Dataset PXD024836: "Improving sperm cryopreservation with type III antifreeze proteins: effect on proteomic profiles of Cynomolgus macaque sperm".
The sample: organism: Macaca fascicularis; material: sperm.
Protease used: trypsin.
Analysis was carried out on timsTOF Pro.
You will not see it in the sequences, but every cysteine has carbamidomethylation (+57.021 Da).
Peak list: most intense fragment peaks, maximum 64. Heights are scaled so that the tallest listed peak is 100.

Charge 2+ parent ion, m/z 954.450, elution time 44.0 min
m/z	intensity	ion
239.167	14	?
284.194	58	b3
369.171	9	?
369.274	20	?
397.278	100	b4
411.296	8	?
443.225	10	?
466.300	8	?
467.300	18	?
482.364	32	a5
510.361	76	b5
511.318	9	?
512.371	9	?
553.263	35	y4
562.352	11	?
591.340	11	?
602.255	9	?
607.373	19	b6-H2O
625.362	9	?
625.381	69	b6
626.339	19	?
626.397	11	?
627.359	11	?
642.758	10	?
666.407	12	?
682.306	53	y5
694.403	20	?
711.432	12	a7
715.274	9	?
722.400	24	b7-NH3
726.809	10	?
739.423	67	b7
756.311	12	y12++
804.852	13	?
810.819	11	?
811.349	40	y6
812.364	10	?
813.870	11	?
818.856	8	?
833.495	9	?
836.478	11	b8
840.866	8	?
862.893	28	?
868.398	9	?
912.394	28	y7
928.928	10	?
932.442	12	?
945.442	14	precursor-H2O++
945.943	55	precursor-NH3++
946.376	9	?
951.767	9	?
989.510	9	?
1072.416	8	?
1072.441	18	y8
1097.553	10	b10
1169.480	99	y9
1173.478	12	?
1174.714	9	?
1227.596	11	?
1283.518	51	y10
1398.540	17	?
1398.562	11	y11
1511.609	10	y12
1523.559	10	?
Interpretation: ALVLLDNPCTEETNYR (very high)
Formula: C81H130N22O29S
Calculated monoisotopic mass: 1906.9095 Da
Bonds covered: 10 of 15
Precursor neutral mass: 1906.885 Da